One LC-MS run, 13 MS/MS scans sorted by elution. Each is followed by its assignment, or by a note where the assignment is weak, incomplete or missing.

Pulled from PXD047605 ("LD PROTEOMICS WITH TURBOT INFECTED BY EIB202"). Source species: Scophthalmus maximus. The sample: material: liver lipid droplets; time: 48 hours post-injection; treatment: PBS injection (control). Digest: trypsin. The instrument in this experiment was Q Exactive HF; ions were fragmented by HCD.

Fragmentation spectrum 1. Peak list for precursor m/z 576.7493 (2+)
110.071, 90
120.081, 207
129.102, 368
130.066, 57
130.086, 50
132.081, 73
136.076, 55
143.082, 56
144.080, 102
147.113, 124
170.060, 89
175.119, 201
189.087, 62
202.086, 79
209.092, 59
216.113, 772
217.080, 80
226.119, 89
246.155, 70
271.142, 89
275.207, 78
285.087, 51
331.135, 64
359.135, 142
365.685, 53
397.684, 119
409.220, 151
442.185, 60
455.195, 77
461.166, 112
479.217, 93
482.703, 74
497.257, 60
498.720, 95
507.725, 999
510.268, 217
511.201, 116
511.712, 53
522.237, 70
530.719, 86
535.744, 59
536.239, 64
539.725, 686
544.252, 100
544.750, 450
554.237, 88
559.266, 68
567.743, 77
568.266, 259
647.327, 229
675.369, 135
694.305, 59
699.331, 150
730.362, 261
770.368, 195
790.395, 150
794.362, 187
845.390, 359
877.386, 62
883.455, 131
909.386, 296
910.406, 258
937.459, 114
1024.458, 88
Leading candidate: (cam)-WDM(ox)HTYAR
ID confidence: 90%
Molecular formula: C50H69N15O15S | Calculated monoisotopic mass: 1151.4818 Da
Peak labels:
110.07: H immonium
136.08: Y immonium
175.12: y1
216.11: a1
246.16: y2
331.14: a2
359.14: b2
365.69: y6-CH4SO²⁺
397.68: y6²⁺
409.22: y3
455.20: y7²⁺
510.27: y4
544.75: precursor-CH4SO²⁺
567.74: precursor-H2O²⁺
647.33: y5
730.36: y6-CH4SO
794.36: y6
845.39: y7-CH4SO
909.39: y7

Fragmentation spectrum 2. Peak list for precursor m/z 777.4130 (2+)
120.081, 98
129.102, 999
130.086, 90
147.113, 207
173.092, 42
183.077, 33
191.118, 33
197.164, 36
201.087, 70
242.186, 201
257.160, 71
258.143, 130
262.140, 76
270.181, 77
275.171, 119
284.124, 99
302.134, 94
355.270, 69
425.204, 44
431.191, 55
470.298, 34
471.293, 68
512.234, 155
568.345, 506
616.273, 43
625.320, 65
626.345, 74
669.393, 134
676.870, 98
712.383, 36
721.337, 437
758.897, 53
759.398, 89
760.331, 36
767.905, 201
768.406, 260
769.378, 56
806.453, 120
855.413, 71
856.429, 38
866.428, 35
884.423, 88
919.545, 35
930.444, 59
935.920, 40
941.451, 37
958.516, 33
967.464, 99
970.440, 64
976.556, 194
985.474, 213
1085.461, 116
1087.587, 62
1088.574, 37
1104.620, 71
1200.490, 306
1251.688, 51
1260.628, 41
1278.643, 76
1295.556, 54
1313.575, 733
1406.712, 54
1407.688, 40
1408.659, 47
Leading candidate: EATFQGLHTPPVQK via the M+1 peak
ID confidence: 99%
Molecular formula: C70H109N19O21 | Calculated monoisotopic mass: 1551.8045 Da
Peak labels:
120.08: F immonium
129.10: y1-H2O
130.09: y1-NH3
147.11: y1
173.09: a2
183.08: b2-H2O
201.09: b2
257.16: y2-H2O
258.14: y2-NH3
275.17: y2
284.12: b3-H2O
302.13: b3
431.19: b4-H2O
471.29: y4
568.35: y5
616.27: b6-H2O
626.35: y11²⁺
669.39: y6
676.87: y12²⁺
712.38: y13²⁺
767.91: precursor-H2O²⁺
768.41: precursor-H2O²⁺ isotope
806.45: y7
856.43: a8
884.42: b8
919.55: y8
967.46: b9-H2O
976.56: y9
985.47: b9
1087.59: y10-NH3
1104.62: y10
1251.69: y11
1260.63: b12-H2O
1278.64: b12
1406.71: b13

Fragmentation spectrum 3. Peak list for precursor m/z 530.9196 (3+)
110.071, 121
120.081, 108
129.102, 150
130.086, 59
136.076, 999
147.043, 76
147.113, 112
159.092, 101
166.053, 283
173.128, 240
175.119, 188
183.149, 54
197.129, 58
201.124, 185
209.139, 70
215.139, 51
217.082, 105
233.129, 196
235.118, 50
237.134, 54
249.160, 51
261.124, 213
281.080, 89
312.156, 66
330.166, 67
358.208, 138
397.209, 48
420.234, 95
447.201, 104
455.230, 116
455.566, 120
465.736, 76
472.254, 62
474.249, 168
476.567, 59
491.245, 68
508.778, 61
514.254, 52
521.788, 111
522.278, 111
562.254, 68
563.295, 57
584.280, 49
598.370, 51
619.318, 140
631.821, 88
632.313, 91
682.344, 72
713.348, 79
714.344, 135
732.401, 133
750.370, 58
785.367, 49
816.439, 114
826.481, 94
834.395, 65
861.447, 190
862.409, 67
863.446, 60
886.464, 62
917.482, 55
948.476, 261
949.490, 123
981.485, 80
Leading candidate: YPYWPH(cam)KPIADM(ox)
ID confidence: 60%
Other contenders: YPYWPHK(cam)PIADM(ox) 15%
Positional isomers that this scan does not fully resolve.
Peak labels for the leading candidate:
110.07: H immonium
136.08: Y immonium
159.09: W immonium
166.05: y1
217.08: y2-CH4SO
233.13: a2
261.12: b2
281.08: y2
397.21: internal PIAD
420.23: internal PH(cam)K
447.20: internal PYW
476.57: y11³⁺
491.25: y8²⁺
562.25: y5
584.28: y9²⁺
682.34: y11-CH4SO²⁺
713.35: b11²⁺
714.34: y11²⁺
917.48: y8-CH4SO
981.49: y8

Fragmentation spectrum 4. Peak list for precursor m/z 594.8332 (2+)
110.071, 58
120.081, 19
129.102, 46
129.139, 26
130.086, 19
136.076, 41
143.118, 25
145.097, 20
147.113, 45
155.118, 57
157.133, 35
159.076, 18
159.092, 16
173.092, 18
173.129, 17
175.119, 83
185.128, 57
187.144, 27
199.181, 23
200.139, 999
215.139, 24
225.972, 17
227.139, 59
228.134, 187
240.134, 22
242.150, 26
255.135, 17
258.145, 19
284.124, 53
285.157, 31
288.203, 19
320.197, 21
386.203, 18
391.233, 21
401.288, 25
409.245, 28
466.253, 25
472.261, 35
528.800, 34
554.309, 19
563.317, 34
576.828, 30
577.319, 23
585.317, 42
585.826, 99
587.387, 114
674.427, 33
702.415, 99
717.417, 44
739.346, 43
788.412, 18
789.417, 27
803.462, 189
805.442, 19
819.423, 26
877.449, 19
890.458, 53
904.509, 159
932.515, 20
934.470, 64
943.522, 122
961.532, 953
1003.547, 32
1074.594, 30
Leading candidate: (cam)-GLGTTDSVLIR
ID confidence: 60%
Peak labels:
159.08: internal GT
175.12: y1
200.14: a2
228.13: b2
285.16: b3
288.20: y2
386.20: b4
401.29: y3
472.26: y9-H2O²⁺
585.83: precursor-H2O²⁺
587.39: y5
702.42: y6
803.46: y7
904.51: y8
943.52: y9-H2O
961.53: y9

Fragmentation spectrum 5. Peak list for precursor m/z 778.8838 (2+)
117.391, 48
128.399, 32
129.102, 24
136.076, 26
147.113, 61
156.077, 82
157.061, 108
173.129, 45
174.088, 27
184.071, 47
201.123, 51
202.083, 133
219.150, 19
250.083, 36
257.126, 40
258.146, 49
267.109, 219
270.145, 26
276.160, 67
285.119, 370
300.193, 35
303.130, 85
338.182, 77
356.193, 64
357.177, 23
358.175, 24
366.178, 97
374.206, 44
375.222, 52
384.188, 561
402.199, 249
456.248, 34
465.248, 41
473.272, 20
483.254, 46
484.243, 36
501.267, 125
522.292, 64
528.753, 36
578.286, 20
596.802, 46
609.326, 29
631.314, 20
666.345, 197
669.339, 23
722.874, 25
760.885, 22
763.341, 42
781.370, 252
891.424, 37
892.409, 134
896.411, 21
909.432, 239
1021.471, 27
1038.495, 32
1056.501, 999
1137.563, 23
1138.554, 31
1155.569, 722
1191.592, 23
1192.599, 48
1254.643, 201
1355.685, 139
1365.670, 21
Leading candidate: (cam)-GSTVVFQDGSFVEK
ID confidence: 40%
Peak labels:
129.10: y1-H2O
147.11: y1
173.13: internal TV-CO
174.09: a2
184.07: b2-H2O
201.12: internal TV
202.08: b2
258.15: y2-H2O
276.16: y2
285.12: b3-H2O
300.19: internal TVV
303.13: b3
374.21: a4
375.22: y3
384.19: b4-H2O
402.20: b4
473.27: a5
483.25: b5-H2O
501.27: b5
522.29: y4
528.75: y9²⁺
578.29: y10²⁺
609.33: y5
666.35: y6
669.34: y12-H2O²⁺
781.37: y7
891.42: b8
892.41: y8-NH3
909.43: y8
1038.50: y9-H2O
1056.50: y9
1137.56: y10-H2O
1138.55: y10-NH3
1155.57: y10
1254.64: y11
1355.69: y12

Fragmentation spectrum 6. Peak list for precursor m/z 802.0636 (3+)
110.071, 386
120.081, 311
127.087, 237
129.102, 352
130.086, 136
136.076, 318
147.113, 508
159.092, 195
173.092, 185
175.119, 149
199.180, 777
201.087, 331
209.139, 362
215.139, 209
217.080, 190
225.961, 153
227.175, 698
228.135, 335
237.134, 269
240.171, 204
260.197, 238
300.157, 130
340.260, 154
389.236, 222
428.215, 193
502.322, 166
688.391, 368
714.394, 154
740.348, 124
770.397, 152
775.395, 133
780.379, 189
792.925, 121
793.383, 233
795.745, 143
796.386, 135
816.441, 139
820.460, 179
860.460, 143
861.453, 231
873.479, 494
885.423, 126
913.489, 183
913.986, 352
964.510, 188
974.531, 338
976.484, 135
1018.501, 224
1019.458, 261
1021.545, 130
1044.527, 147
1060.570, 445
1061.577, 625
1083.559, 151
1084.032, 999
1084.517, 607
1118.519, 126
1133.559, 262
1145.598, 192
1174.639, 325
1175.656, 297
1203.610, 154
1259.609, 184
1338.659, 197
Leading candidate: LIITASDMN(deam)GQGGGNTGQGEIEIK
ID confidence: 65%
Other contenders: LIITASDMNGQGGGNTGQGEIEIK via the M+1 peak 20%
Either deamidation, or the instrument picked a heavier isotope.
Peak labels for the leading candidate:
129.10: y1-H2O
130.09: y1-NH3
147.11: y1
199.18: a2
227.18: b2
260.20: y2
300.16: internal GEI
340.26: b3
389.24: y3
428.22: internal QGEI
502.32: y4
688.39: y6
714.39: b7
780.38: y16²⁺
796.39: precursor-NH3³⁺
816.44: y7
873.48: y8
974.53: y9
1145.60: y11
1259.61: b13

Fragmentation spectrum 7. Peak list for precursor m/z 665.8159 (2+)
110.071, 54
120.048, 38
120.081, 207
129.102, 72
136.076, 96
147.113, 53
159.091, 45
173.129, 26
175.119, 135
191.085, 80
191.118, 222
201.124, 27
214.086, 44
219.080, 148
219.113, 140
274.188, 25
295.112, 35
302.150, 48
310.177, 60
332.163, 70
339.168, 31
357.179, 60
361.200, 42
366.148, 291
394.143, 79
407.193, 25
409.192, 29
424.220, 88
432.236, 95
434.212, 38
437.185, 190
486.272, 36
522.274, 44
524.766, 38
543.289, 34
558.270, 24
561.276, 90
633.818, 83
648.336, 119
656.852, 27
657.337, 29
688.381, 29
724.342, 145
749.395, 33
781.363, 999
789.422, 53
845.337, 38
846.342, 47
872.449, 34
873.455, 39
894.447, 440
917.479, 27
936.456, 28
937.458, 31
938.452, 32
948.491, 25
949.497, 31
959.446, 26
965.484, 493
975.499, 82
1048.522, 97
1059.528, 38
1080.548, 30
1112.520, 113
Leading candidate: AFM(ox)ALGYEAWR
ID confidence: 99%
Molecular formula: C62H87N15O16S | Calculated monoisotopic mass: 1329.6176 Da | Peptide ends: one end was not made by the enzyme
Peak labels:
120.08: F immonium
136.08: Y immonium
159.09: W immonium
175.12: y1
191.09: internal M(ox)A-CO
191.12: a2
219.08: internal M(ox)A
219.11: b2
295.11: internal FM(ox)
302.15: b3-CH4SO
332.16: internal M(ox)AL
361.20: y2
366.15: b3
409.19: a4
432.24: y3
437.19: b4
486.27: b5-CH4SO
543.29: b6-CH4SO
561.28: y4
633.82: precursor-CH4SO²⁺
724.34: y5
781.36: y6
894.45: y7
965.48: y8
1048.52: y9-CH4SO
1112.52: y9

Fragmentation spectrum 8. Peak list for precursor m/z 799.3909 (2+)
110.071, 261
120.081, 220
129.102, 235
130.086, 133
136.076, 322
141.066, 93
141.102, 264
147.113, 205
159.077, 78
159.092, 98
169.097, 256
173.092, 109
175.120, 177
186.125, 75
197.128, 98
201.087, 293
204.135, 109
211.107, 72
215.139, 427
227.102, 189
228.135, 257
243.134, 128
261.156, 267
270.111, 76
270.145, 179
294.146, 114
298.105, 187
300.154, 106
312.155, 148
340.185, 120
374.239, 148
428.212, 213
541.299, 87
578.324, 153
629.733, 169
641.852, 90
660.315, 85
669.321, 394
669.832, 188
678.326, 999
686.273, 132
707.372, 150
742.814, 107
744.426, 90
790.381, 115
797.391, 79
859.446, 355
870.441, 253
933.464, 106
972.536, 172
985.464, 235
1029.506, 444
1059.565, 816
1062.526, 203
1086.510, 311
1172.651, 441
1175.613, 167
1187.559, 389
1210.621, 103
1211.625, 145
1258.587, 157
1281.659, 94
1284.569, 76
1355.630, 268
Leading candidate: no peptide assigned

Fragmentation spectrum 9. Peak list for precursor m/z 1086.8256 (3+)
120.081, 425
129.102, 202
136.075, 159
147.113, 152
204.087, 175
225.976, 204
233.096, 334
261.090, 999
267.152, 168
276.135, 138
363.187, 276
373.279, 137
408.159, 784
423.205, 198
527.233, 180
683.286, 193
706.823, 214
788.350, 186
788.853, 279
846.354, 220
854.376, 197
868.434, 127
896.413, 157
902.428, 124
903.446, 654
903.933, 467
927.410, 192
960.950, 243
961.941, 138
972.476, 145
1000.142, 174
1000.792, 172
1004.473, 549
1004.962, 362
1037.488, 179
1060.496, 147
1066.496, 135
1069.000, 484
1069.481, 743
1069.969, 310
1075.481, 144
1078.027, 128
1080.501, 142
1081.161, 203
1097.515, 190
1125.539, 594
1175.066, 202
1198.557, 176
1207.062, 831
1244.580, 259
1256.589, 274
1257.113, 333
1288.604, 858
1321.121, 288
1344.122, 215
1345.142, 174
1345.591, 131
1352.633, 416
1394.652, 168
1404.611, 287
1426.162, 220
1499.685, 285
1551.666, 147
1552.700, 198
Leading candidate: MEFFQYYIESN(deam)GSRPSADEENKM(ox)DLLK
ID confidence: 65%
Other contenders: MEFFQYYIESNGSRPSADEEN(deam)KM(ox)DLLK 10%
Positional isomers that this scan does not fully resolve.
Peak labels for the leading candidate:
120.08: F immonium
129.10: y1-H2O
136.08: Y immonium
147.11: y1
233.10: a2
261.09: b2
276.14: internal FQ
373.28: y3
408.16: b3
423.21: internal FFQ
683.29: b5
846.35: b6
903.45: y16²⁺
960.95: y17²⁺
972.48: y18-CH4SO²⁺
1004.47: y18²⁺
1060.50: y19-NH3²⁺
1069.00: y19²⁺
1081.16: precursor-NH3³⁺
1125.54: y20²⁺
1175.07: y21-CH4SO²⁺
1198.56: y21-NH3²⁺
1207.06: y21²⁺
1288.60: y22²⁺
1344.12: y23-NH3²⁺
1352.63: y23²⁺
1426.16: y24²⁺
1499.69: y25²⁺

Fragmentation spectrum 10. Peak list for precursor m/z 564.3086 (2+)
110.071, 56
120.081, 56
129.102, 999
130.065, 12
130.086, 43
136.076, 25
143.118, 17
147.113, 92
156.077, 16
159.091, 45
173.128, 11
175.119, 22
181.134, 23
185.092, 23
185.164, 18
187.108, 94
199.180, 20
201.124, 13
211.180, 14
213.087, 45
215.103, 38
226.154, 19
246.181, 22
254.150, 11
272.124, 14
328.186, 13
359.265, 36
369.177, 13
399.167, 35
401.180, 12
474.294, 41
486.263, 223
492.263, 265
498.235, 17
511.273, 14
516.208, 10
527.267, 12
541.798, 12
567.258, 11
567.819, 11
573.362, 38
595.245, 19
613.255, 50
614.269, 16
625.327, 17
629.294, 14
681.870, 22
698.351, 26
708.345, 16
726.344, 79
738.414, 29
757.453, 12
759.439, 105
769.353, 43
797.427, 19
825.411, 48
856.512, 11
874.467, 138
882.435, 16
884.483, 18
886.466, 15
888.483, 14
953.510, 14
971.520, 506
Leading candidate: (cam)-VPDWVDLVK
ID confidence: 85%
Molecular formula: C53H82N12O15 | Calculated monoisotopic mass: 1126.6023 Da
Peak labels:
129.10: a1
130.09: y1-NH3
147.11: y1
159.09: W immonium
185.09: internal PD-CO
187.11: internal VD-CO
213.09: internal PD
215.10: internal VD
226.15: a2
246.18: y2
254.15: b2
328.19: internal VDL
359.27: y3
369.18: b3
399.17: internal PDW
401.18: internal DWV
474.29: y4
486.26: y8²⁺
498.24: internal PDWV
516.21: internal DWVD
573.36: y5
726.34: internal PDWVDL
759.44: y6
769.35: b6
874.47: y7
882.44: b7
953.51: y8-H2O
971.52: y8

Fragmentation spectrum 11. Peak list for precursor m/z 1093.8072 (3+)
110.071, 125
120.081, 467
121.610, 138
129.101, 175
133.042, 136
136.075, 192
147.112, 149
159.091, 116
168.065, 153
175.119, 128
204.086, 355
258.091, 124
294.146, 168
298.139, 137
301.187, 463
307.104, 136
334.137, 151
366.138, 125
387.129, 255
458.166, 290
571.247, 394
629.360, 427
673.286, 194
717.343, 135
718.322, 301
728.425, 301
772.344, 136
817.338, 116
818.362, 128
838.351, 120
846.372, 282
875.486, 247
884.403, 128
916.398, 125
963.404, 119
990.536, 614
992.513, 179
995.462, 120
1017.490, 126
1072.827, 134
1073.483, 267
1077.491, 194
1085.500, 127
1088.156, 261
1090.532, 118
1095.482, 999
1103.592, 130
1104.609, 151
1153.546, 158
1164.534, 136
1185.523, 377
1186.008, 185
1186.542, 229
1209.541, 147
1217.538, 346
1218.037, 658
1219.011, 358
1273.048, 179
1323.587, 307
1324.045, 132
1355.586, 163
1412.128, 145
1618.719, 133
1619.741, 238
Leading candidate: FEGAGSAAGSVGC(cam)C(cam)SDFGDNDNLDFVNTLGPK via the M+1 peak
ID confidence: 45%
Other contenders: FEGAGSAAGSVGC(cam)C(cam)SDFGDN(deam)DNLDFVNTLGPK 20%; FEGAGSAAGSVGC(cam)C(cam)SDFGDNDN(deam)LDFVNTLGPK 20%
Either deamidation, or the instrument picked a heavier isotope.
Peak labels for the leading candidate:
120.08: F immonium
129.10: y1-H2O
133.04: C(cam) immonium
147.11: y1
301.19: y3
334.14: b3
629.36: y6
673.29: b8-H2O
728.43: y7
817.34: b10-H2O
875.49: y8
916.40: b11-H2O
990.54: y9
1103.59: y10

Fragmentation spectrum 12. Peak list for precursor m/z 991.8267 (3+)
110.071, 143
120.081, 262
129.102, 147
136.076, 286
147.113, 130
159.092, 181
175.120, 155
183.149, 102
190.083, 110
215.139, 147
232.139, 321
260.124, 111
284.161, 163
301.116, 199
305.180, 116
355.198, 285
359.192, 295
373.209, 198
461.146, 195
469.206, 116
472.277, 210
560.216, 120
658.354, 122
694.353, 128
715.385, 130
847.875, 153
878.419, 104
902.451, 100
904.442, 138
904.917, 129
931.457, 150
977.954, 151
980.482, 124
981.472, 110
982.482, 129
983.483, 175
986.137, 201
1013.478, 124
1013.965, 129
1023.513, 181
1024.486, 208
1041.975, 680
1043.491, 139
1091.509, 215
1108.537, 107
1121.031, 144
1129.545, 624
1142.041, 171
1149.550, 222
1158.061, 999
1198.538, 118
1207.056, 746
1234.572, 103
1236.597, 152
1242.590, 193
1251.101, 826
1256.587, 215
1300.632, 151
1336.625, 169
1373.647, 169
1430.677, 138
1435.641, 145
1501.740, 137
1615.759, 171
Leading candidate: ITSAVWGPLGEFVNAGHENGEINQFSAK via the M+1 peak
ID confidence: 99%
Molecular formula: C133H198N36O42 | Calculated monoisotopic mass: 2971.4464 Da | Organism: Scophthalmus maximus
Peak labels:
110.07: H immonium
120.08: F immonium
129.10: y1-H2O
147.11: y1
159.09: W immonium
215.14: b2
260.12: internal TSA
284.16: b3-H2O
301.12: internal ENG
305.18: y3
355.20: b4-H2O
359.19: internal TSAV
373.21: b4
472.28: b5
658.35: b6
694.35: y6
715.39: b7
931.46: y17²⁺
981.47: b19-H2O²⁺
1024.49: y19²⁺
1121.03: y21-NH3²⁺
1129.55: y21²⁺
1149.55: y22-NH3²⁺
1158.06: y22²⁺
1236.60: y11
1242.59: y23-NH3²⁺
1251.10: y23²⁺
1300.63: y24²⁺
1373.65: y12
1430.68: y13
1615.76: y15

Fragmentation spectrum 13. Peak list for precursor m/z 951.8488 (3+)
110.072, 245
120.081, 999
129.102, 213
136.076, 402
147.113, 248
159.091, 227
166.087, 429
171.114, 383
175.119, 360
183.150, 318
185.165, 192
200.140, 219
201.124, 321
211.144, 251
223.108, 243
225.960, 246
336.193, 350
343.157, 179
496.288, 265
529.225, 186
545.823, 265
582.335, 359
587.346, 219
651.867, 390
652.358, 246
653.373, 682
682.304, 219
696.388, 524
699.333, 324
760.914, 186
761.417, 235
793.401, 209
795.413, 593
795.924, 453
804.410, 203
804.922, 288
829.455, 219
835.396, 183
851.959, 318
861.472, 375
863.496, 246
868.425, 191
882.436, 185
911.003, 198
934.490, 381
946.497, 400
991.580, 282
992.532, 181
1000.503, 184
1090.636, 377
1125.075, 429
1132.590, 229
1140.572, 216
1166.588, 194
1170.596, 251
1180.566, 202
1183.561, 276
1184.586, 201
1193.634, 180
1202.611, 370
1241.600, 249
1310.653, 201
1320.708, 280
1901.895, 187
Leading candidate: RTGPAVAPLAGVTEAESLVADNEVAVIGF
ID confidence: 90%
Molecular formula: C126H205N33O42 | Calculated monoisotopic mass: 2852.4920 Da | Peptide ends: one end was not made by the enzyme
Peak labels:
120.08: F immonium
166.09: y1
171.11: internal AV
183.15: internal PL-CO
201.12: internal VT
211.14: internal PL
223.11: y2
336.19: y3
496.29: b11²⁺
545.82: b12²⁺
582.34: b6
587.35: b13-H2O²⁺
651.87: b14-H2O²⁺
652.36: b14-NH3²⁺
653.37: b7
696.39: b15²⁺
760.91: b16²⁺
761.42: b16²⁺ isotope
795.41: b17-H2O²⁺
851.96: b18-H2O²⁺
991.58: b11
1090.64: b12
1125.08: b23²⁺